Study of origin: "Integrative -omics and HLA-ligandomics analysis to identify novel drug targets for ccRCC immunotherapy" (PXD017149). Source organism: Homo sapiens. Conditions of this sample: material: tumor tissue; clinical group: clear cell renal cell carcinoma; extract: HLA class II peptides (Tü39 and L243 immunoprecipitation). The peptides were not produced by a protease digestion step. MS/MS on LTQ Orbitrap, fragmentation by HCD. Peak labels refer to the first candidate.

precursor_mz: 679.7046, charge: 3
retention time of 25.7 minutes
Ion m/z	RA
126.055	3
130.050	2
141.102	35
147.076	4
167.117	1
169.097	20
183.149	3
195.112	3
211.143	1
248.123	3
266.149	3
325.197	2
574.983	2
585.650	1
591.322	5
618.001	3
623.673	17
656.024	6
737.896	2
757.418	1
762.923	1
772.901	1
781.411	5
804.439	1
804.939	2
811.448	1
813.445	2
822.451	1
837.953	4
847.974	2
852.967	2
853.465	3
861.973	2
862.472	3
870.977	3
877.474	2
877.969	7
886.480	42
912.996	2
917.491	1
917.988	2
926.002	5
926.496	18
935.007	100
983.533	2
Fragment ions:
- 147.076: y1
- 248.123: y2
- 757.418: y8
- 737.896: y15++
- 781.411: y16++
- 837.953: y17++
- 886.480: y18++
- 591.322: y18+++
- 935.007: y19++
- 623.673: y19+++
- 983.533: y20++
- 656.024: y20+++
- 169.097: b2
- 266.149: b3
- 130.050: y1-NH3
- 772.901: y16-NH3++
- 877.474: y18-H2O++
- 877.969: y18-NH3++
- 926.002: y19-H2O++
- 926.496: y19-NH3++
- 141.102: a2
- 167.117: internal PP-CO
- 183.149: internal PI-CO
- 195.112: internal PP
- 211.143: internal PI
- 325.197: internal ARP
Top hit: APPPISGGGYRARPAKAAATQ [probable, 90%]
Chemical formula: C89H145N29O26; Theoretical neutral mass: 2036.0916 Da; Mass error: +0.2 ppm; Share of listed intensity explained: 88%; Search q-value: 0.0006; Species: Homo sapiens; Residues the ladder does not order: G7-R13, P14-A19